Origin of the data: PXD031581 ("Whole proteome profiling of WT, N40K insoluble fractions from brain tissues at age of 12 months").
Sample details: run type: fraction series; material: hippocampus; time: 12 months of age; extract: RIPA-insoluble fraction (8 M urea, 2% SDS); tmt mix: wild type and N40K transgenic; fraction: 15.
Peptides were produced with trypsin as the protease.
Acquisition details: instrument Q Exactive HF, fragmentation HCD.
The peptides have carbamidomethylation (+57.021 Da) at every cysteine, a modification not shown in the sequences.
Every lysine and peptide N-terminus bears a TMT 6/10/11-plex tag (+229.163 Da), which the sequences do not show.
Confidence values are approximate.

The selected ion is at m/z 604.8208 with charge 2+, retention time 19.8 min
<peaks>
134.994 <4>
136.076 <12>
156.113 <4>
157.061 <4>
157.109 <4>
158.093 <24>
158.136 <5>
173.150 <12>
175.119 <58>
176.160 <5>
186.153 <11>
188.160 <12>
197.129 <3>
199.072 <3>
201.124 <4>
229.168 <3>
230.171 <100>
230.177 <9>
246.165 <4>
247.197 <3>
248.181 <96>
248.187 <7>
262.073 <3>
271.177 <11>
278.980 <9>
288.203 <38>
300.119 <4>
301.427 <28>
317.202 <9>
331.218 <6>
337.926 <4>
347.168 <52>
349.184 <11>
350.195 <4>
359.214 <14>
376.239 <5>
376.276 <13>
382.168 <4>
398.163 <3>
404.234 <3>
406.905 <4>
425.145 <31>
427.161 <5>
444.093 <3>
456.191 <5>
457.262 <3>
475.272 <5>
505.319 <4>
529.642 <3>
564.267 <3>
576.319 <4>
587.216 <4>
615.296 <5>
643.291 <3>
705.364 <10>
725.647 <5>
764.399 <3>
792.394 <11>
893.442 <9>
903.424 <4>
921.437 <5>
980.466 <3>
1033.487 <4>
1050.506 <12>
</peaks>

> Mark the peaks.
157.109,y1-H2O
158.093,y1-NH3
175.119,y1
230.171,cleaved tag
271.177,y2-NH3
288.203,y2
317.202,b1
376.239,a2
404.234,b2
457.262,b3-H2O
475.272,b3
705.364,b5
764.399,a6
792.394,b6
893.442,a7
903.424,b7-H2O
921.437,b7

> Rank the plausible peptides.
SSAETSELR
Certainty: 98%
Other contenders: none found

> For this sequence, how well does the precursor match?
Theoretical m/z 604.8196; mass error +1.9 ppm.

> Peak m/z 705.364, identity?
The peak at m/z 705.364 is assigned to b5, which represents the first 5 residues (SSAET), charge 1+.